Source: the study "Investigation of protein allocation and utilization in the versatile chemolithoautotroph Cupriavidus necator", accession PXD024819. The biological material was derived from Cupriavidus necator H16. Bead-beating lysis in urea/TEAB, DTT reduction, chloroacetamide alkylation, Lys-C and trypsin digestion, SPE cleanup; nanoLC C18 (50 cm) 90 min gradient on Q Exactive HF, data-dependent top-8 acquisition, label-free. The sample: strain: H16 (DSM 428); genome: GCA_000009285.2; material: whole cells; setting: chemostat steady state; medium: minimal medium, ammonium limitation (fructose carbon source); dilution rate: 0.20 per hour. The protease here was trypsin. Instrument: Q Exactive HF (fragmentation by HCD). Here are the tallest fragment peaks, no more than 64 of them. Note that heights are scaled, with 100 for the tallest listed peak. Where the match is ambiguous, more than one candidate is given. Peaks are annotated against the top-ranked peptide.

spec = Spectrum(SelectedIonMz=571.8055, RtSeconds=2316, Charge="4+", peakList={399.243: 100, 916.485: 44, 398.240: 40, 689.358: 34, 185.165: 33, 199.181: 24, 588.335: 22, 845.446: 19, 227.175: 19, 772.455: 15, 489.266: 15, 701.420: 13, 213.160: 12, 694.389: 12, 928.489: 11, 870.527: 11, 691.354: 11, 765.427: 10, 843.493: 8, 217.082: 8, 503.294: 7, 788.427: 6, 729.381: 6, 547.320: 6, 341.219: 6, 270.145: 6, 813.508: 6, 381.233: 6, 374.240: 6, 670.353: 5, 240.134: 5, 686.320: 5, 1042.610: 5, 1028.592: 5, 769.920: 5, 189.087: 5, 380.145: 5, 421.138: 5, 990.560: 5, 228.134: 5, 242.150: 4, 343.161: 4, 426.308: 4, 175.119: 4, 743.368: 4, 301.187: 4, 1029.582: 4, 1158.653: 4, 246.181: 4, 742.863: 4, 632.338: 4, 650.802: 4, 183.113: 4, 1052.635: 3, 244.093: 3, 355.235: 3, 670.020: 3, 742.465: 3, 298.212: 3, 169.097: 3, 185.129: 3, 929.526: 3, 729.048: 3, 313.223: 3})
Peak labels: 246.181 = y2 +VK; 374.240 = y3 +Q; 489.266 = y4 +N(+0.98); 588.335 = y5 +V; 701.420 = y6 +I; 772.455 = y7 +A; 843.493 = y8 +A; 990.560 = y9 +F; 1158.653 = y11 +PA; 769.920 = y14²⁺ +HDK; 691.354 = y19³⁺; 729.048 = y20³⁺ +L; 213.160 = b2 +VL; 185.165 = a2; 343.161 = internal-VN(+0.98)Q; 355.235 = internal-AAIV; 421.138 = internal-SDM(+15.99)A; 729.381 = y20³⁺ iso1
Putative IDs:
  VLSDM(+15.99)AIHDKPAFAAIVN(+0.98)QVK (confidence 0.98)
Modifications: oxidation on M5 and deamidation on N18
Formula: C102H166N26O31S
Theoretical neutral mass: 2283.1933 Da
Intensity explained: 27%
Cleavages seen: 12 of 20
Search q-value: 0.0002
Protein: Large ribosomal subunit protein bL20 (rplT, Q0KBZ0)
Residues: 94-114
Organism: Cupriavidus necator
Measured neutral mass: 2283.193 Da
Residues the ladder does not order: S3-I7, H8-K10, P11-A12, V20-K21